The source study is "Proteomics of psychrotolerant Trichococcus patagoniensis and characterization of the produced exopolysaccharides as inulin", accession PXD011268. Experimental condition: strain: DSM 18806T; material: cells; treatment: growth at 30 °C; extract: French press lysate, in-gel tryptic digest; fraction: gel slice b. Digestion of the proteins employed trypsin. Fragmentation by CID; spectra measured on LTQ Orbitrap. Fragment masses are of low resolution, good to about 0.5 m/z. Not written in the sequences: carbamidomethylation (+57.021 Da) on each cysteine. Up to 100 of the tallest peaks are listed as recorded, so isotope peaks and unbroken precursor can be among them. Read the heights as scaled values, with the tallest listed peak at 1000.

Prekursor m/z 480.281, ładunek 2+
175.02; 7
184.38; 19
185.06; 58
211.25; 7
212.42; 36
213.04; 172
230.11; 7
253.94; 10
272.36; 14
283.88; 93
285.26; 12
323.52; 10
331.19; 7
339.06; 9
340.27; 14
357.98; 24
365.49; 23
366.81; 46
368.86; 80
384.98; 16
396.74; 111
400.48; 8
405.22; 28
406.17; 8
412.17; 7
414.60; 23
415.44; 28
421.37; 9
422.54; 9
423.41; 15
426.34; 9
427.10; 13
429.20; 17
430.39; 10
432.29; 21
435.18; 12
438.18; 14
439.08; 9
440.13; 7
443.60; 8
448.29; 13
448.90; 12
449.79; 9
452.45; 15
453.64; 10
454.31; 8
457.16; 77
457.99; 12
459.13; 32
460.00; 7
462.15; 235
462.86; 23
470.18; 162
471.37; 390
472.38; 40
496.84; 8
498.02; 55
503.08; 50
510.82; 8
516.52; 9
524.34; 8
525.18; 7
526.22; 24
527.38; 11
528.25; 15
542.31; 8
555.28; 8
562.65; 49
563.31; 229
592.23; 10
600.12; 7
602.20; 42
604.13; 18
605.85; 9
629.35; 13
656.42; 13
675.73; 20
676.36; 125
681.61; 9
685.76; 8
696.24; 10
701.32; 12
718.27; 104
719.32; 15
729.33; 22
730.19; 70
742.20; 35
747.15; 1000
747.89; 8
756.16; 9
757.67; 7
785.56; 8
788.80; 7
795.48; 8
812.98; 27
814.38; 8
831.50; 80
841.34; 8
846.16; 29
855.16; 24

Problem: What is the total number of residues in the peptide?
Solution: 10 residues in total.

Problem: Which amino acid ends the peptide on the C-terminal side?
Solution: Lysine, K.

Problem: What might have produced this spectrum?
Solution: IVAITGSNGK
Posterior probability: 99%

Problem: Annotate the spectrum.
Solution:
185.06  a2
213.04  b2
283.88  b3
405.22  y4
406.17  y4+i
462.15  y5
470.18  a5
471.37  prec-H2O²⁺
498.02  b5
563.31  y6
676.36  y7
729.33  y8-H2O
730.19  y8-NH3
747.15  y8
846.16  y9

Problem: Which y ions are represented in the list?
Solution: y4, y5, y6, y7, y8 and y9.